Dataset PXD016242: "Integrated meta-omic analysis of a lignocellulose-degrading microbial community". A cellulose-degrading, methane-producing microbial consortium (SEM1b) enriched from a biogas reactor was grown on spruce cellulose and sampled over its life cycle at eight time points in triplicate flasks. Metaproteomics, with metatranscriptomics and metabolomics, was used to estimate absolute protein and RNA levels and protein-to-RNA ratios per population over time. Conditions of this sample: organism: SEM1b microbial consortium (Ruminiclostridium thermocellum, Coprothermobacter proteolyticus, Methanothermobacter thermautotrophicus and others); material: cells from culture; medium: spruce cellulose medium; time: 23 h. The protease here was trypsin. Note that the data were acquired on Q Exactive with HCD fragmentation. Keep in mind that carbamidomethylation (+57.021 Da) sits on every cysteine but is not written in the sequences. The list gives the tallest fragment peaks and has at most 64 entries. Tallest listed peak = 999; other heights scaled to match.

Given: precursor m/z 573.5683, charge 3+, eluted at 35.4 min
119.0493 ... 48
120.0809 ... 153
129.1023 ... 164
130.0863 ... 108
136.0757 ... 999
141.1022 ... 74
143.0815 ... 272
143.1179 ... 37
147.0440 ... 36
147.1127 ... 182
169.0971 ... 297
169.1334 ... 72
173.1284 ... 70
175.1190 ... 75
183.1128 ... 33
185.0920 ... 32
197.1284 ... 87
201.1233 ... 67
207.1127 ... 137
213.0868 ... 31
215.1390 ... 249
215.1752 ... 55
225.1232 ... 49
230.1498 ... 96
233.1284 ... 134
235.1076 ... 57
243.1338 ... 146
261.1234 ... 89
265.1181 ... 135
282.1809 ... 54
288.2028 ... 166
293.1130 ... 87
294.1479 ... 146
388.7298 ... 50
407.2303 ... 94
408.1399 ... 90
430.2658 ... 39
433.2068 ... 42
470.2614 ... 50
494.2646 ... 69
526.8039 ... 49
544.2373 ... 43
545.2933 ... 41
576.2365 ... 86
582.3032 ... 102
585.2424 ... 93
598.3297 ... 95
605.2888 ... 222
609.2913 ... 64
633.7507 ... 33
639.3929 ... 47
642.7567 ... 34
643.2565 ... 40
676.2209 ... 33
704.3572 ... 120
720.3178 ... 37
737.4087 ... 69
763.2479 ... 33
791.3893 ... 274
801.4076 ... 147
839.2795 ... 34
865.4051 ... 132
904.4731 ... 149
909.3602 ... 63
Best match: AAYEDPYFEDSLM[+15.9949]K and an aluminium ion in place of three protons (+23.958 Da), position not fixed by the fragments
How sure: 90%
Could also be: none
From protein: Extracellular solute-binding protein family 1 (Cthe_1020, A3DE73) | Protein positions: 377-390 | Taxon: Acetivibrio thermocellus
Labelled peaks:
119.0493 ... 48 unknown
120.0809 ... 153 immonium F
129.1023 ... 164 y1-H2O
130.0863 ... 108 y1-NH3
136.0757 ... 999 immonium Y
141.1022 ... 74 unknown
143.0815 ... 272 b2
143.1179 ... 37 unknown
147.0440 ... 36 unknown
147.1127 ... 182 y1
169.0971 ... 297 unknown
169.1334 ... 72 unknown
173.1284 ... 70 unknown
175.1190 ... 75 unknown
183.1128 ... 33 unknown
185.0920 ... 32 unknown
197.1284 ... 87 unknown
201.1233 ... 67 unknown
207.1127 ... 137 unknown
213.0868 ... 31 unknown
215.1390 ... 249 unknown
215.1752 ... 55 unknown
225.1232 ... 49 unknown
230.1498 ... 96 y2-CH4SO
233.1284 ... 134 unknown
235.1076 ... 57 unknown
243.1338 ... 146 unknown
261.1234 ... 89 unknown
265.1181 ... 135 unknown
282.1809 ... 54 unknown
288.2028 ... 166 unknown
293.1130 ... 87 unknown
294.1479 ... 146 y2
388.7298 ... 50 unknown
407.2303 ... 94 y3
408.1399 ... 90 internal YED
430.2658 ... 39 y4-CH4SO
433.2068 ... 42 unknown
470.2614 ... 50 unknown
494.2646 ... 69 y4
526.8039 ... 49 unknown
544.2373 ... 43 unknown
545.2933 ... 41 y5-CH4SO
576.2365 ... 86 y9-H2O(2+)
582.3032 ... 102 unknown
585.2424 ... 93 y9(2+)
598.3297 ... 95 unknown
605.2888 ... 222 unknown
609.2913 ... 64 y5
633.7507 ... 33 y10-H2O(2+)
639.3929 ... 47 unknown
642.7567 ... 34 y10(2+)
643.2565 ... 40 y10(2+) isotope
676.2209 ... 33 internal PYFE[+23.9581]D
704.3572 ... 120 unknown
720.3178 ... 37 unknown
737.4087 ... 69 unknown
763.2479 ... 33 internal PYFE[+23.9581]DS
791.3893 ... 274 unknown
801.4076 ... 147 unknown
839.2795 ... 34 unknown
865.4051 ... 132 unknown
904.4731 ... 149 unknown
909.3602 ... 63 y7